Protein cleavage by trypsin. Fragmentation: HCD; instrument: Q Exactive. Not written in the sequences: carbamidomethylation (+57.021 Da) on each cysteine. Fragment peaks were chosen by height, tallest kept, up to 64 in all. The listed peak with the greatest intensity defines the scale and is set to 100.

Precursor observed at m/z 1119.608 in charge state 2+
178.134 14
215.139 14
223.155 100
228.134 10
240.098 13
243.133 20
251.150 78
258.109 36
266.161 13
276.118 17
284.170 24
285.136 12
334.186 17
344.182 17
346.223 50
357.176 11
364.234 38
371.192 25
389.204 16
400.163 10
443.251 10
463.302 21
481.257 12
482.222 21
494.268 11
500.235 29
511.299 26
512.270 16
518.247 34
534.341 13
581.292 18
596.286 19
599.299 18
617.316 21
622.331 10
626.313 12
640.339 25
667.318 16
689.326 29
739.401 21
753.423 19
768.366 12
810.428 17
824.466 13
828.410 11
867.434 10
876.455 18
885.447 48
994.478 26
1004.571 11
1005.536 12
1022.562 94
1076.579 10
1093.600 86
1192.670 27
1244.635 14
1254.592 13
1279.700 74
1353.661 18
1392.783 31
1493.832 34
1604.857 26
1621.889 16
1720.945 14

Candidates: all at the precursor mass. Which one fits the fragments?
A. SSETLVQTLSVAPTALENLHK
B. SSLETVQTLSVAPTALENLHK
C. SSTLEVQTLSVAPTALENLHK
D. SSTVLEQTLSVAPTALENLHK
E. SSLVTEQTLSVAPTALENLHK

Option C: SSTLEVQTLSVAPTALENLHK.

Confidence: highly likely
Identified fragments:
215.139 → internal TL
228.134 → internal VQ
243.133 → internal LE
258.109 → b3-H2O
266.161 → y2-H2O
276.118 → b3
284.170 → y2
344.182 → internal TLE
357.176 → internal EVQ
371.192 → b4-H2O
389.204 → b4
443.251 → internal TLEV
494.268 → y4-NH3
500.235 → b5-H2O
511.299 → y4
512.270 → internal PTALE
518.247 → b5
599.299 → b6-H2O
617.316 → b6
622.331 → y5-H2O
626.313 → internal PTALEN
640.339 → y5
753.423 → y6
824.466 → y7
828.410 → b8-H2O
1005.536 → y9-NH3
1022.562 → y9
1076.579 → y10-NH3
1093.600 → y10
1192.670 → y11
1279.700 → y12
1392.783 → y13
1493.832 → y14
1604.857 → y15-NH3
1621.889 → y15
1720.945 → y16
Probable second peptide in the scan: HIIVACEGNPYVPVHFDATV (2+, m/z 1119.55): b2 251.150, b3 364.234, b4 463.302, b5 534.341, y6 689.326, y8 885.447, b9 994.478, y11 1244.635, b11 1254.592, b12 1353.661